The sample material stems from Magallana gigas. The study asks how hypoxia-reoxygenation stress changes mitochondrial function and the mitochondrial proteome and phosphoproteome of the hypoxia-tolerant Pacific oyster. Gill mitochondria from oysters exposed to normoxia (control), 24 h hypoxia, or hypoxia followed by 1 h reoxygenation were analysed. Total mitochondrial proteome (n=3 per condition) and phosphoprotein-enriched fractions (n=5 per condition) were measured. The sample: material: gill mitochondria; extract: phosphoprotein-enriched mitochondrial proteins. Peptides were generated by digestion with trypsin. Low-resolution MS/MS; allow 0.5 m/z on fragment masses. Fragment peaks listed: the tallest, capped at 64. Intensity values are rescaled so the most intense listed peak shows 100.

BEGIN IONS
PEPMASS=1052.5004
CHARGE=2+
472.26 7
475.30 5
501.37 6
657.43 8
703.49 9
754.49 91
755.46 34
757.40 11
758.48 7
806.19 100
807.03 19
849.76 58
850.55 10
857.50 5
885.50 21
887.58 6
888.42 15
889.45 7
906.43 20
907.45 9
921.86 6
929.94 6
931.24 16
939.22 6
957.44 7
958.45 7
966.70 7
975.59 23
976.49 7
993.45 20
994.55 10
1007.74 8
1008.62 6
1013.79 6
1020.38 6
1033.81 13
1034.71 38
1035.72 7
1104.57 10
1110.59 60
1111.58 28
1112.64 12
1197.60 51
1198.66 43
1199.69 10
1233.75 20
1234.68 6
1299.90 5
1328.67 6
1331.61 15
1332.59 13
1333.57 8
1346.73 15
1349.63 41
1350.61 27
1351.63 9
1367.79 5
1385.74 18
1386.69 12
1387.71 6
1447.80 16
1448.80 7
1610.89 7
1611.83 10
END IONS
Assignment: ELYSPQGMSPQMPGPEGAVK picked at isotope +1
Reliability: 90%
Elemental formula: C91H143N23O30S2; Calculated monoisotopic mass: 2101.9813 Da; Intensity explained: 68%
Fragment matches:
475.30	b4-H2O
657.43	y7
754.49	y8
755.46	y8 iso1
757.40	b7-H2O
806.19	y16²⁺
849.76	y17²⁺
885.50	y9
888.42	b8-H2O
906.43	b8
907.45	b8 iso1
931.24	y18²⁺
975.59	b9-H2O
993.45	b9
994.55	b9 iso1
1110.59	y11
1111.58	y11 iso1
1197.60	y12
1198.66	y12 iso1
1328.67	y13
1331.61	b12-H2O
1349.63	b12
1350.61	b12 iso1
1367.79	y14-H2O
1385.74	y14
1386.69	y14 iso1
1610.89	y16